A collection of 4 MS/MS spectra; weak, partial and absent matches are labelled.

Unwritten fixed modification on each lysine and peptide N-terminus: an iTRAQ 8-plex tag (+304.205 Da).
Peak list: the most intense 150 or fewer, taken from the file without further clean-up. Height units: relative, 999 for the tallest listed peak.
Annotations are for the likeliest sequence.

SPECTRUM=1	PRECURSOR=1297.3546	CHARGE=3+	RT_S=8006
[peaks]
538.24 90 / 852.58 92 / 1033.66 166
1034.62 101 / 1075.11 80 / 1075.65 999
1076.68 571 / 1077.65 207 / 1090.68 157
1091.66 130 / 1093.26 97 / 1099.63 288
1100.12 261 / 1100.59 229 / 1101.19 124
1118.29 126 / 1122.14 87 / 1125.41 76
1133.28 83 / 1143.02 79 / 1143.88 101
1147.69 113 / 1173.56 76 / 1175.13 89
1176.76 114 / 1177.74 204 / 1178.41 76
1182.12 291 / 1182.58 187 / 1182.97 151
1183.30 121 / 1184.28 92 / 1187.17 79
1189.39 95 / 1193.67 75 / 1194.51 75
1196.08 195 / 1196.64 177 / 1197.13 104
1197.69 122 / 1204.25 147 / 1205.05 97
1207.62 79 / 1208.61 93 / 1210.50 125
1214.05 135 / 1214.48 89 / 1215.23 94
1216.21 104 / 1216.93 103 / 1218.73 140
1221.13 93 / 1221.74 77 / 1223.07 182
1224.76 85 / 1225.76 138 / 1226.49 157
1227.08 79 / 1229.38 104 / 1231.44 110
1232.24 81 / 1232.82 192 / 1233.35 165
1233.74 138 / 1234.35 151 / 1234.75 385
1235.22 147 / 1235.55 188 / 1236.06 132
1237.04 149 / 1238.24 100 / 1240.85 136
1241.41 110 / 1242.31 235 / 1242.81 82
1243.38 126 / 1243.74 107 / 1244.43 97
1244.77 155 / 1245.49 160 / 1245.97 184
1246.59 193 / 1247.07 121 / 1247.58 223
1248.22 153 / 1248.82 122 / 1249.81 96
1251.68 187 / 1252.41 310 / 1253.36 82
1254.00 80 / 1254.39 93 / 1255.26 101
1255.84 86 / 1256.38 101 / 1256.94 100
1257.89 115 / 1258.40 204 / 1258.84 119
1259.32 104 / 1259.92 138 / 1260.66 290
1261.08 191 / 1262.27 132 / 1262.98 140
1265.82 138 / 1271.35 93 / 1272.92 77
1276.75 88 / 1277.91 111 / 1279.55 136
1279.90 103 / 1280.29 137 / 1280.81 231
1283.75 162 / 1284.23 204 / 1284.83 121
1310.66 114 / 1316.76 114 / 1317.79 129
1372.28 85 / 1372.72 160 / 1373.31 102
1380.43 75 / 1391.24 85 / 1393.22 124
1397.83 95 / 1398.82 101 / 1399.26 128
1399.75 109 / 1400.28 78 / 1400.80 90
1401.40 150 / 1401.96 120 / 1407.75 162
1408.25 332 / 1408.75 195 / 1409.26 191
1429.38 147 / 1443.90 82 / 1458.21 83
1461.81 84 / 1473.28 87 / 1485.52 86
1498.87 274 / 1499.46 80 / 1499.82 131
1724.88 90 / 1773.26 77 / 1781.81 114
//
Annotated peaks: 1075.65 y(11), 1147.69 y(23)++, 1033.66 b(8), 1090.68 b(9), 1397.83 b(12), 1498.87 b(13), 1272.92 b(23)++, 1372.28 b(25)++, 1407.75 b(26)++, 1187.17 y(24)-H2O++, 1034.62 b(8) isotope, 1076.68 y(11) isotope, 1091.66 b(9) isotope
Best candidate: SPPAAAAYGPPLTPQPSPLSELPQAAPPPGSPTLPGR at M+1, very weak; else SPPAAAAYGPPLTPQPSPLSELPQ[Deamidated]AAPPPGSPTLPGR, very weak; else SPPAAAAYGPPLTPQ[Deamidated]PSPLSELPQAAPPPGSPTLPGR, very weak

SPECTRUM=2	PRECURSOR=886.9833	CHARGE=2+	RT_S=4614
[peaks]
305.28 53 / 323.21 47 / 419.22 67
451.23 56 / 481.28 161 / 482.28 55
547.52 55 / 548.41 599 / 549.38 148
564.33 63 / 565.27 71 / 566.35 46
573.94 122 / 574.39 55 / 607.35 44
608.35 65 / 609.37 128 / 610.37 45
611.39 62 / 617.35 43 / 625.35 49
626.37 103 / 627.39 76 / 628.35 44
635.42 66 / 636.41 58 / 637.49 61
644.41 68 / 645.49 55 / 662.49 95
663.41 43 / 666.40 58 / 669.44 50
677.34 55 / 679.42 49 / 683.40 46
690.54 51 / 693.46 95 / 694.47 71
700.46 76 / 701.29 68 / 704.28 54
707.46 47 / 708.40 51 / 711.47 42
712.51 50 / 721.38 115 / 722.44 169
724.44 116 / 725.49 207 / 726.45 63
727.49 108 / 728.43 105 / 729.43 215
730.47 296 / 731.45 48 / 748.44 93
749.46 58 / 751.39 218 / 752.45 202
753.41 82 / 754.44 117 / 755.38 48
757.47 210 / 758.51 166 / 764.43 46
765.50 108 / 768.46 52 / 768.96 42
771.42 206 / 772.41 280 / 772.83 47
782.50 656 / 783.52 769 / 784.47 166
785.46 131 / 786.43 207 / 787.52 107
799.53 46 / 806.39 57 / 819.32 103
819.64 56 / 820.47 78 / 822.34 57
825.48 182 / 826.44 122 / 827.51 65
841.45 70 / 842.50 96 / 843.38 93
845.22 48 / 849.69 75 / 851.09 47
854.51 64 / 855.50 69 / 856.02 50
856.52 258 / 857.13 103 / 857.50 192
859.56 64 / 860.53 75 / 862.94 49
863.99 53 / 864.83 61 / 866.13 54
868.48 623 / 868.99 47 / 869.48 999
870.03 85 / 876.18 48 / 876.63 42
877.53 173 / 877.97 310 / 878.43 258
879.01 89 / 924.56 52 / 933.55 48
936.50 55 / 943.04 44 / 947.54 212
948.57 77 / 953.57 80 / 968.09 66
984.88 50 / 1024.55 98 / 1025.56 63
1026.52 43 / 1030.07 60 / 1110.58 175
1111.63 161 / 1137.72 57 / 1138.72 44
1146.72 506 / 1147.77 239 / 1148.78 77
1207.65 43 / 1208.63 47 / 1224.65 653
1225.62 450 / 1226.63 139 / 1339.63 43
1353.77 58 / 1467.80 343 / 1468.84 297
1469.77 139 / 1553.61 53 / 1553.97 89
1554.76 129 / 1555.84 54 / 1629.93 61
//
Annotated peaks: 451.23 y(1), 548.41 y(2), 662.49 y(3), 825.48 y(4), 953.57 y(5), 1024.55 y(6), 1137.72 y(7), 1224.65 y(8), 1353.77 y(9), 644.41 y(3)-H2O, 936.50 y(5)-NH3, 1208.63 b(8)-NH3, 608.35 a(3), 721.38 a(4), 877.97 prec-H2O++, 663.41 y(3) isotope, 826.44 y(4) isotope, 1025.56 y(6) isotope, 1138.72 y(7) isotope
Best candidate: N[Deamidated]ESLAQYNPK, moderate; else NESLAQYNPK at M+1, very weak
Protein match: Phosphatidylinositol 3-kinase regulatory subunit alpha (Pik3r1, P26450)

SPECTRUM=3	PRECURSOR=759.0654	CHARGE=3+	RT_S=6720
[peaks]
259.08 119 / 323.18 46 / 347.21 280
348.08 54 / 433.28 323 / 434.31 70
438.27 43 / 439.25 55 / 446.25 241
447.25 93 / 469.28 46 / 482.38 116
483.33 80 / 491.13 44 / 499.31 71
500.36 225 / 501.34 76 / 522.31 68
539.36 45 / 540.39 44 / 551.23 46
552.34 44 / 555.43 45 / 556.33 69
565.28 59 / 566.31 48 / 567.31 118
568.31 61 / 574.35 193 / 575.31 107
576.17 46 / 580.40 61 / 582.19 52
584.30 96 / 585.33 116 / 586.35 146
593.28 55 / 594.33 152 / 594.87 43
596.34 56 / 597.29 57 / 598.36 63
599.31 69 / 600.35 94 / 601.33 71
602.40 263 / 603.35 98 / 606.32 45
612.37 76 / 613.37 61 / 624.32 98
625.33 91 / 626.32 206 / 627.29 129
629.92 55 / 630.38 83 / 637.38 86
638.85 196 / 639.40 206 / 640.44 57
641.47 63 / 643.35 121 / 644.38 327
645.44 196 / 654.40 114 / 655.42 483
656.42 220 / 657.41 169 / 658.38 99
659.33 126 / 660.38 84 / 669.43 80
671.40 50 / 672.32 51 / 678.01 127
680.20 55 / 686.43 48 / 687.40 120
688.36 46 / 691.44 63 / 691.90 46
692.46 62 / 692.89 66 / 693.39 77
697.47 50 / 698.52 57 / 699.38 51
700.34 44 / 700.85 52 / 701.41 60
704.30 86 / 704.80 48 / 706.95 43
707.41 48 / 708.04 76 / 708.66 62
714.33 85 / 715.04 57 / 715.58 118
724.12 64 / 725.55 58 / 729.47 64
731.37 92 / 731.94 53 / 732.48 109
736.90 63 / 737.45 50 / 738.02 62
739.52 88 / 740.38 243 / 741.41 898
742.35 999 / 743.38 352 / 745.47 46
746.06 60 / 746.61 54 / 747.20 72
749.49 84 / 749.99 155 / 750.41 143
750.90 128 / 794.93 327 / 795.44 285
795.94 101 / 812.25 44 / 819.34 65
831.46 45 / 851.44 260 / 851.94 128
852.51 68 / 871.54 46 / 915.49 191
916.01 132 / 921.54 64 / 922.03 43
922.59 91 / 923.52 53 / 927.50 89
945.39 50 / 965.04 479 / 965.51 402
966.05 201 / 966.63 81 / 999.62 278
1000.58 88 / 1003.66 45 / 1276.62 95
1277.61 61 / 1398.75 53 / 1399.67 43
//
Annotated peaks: 347.21 y(3), 446.25 y(4), 574.35 y(5), 687.40 y(6), 921.54 y(8), 1276.62 y(11), 638.85 y(11)++, 922.03 y(16)++, 433.28 b(1), 643.35 b(3), 742.35 b(4), 871.54 b(5), 999.62 b(6), 678.01 b(9)++, 794.93 b(11)++, 851.44 b(12)++, 915.49 b(13)++, 965.04 b(14)++, 556.33 y(5)-H2O, 741.41 y(7)-NH3, 750.41 b(10)-H2O++, 434.31 b(1) isotope, 447.25 y(4) isotope, 688.36 y(6) isotope, 743.38 b(4) isotope, 1000.58 b(6) isotope, 1277.61 y(11) isotope
Best candidate: QPLVEQPEEYALQVN[Deamidated]GR, strong
Formula: C93[13C]7H159N26[15N]O33; Error: -2.4 ppm; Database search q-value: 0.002

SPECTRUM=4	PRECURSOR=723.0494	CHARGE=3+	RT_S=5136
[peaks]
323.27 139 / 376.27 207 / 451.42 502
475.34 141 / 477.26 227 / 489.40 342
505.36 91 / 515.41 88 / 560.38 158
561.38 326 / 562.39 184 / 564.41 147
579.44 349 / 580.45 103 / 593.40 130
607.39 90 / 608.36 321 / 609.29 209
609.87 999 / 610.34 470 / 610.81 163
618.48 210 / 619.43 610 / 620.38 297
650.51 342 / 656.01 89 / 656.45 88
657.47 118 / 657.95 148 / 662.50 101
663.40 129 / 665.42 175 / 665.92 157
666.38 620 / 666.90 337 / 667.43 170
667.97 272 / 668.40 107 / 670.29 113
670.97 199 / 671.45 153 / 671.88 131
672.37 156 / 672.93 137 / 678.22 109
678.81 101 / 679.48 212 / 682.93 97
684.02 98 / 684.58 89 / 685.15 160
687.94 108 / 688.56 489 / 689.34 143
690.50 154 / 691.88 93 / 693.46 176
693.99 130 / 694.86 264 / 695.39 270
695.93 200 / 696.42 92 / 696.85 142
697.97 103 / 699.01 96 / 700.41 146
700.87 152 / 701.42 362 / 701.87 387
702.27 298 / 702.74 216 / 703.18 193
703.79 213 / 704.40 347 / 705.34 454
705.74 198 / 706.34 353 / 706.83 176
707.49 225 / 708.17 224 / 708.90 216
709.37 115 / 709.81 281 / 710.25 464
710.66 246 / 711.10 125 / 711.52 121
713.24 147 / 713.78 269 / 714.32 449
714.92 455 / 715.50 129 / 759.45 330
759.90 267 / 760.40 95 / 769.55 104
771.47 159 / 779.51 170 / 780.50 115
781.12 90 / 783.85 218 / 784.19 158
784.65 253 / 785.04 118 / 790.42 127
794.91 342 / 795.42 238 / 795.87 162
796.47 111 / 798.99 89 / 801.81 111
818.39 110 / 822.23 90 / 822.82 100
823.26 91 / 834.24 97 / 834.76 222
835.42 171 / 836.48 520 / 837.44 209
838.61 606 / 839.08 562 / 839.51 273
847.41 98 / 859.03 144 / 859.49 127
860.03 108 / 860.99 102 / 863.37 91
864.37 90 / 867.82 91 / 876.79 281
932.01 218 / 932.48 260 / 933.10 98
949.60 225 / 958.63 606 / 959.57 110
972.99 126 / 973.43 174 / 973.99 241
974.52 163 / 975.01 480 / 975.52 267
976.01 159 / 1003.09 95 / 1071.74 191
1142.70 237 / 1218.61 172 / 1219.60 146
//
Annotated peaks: 451.42 y(1), 579.44 y(2), 650.51 y(3), 779.51 y(4), 836.48 y(5), 949.60 y(6), 847.41 b(5), 560.38 b(8)++, 1218.61 b(9), 609.87 b(9)++, 666.38 b(10)++, 759.45 b(12)++, 794.91 b(13)++, 859.03 b(14)++, 561.38 y(2)-H2O, 701.42 b(4)-H2O, 580.45 y(2) isotope, 837.44 y(5) isotope, 1219.60 b(9) isotope
Best candidate: DDPSQSANVLGEAQK, strong
Formula: C77[13C]14H151N25[15N]2O33; Error: -5.3 ppm; Protein match: Immunoglobulin G-binding protein A (spa, P38507)

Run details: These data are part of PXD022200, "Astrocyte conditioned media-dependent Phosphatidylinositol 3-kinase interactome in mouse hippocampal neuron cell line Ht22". The sample originates from Mus musculus. The study asks which proteins bind neuronal PI3K in response to astrocyte-secreted signals. The sample: strain: Ht22; material: cells; extract: PI3K p85 immunoprecipitate; mixed channels: astrocyte conditioned media x3, cell-free media x3, blocking-peptide negative control. Proteins were cut into peptides with trypsin. These are CID spectra acquired on Orbitrap Fusion. Expect fragment mass errors of up to 0.5 m/z.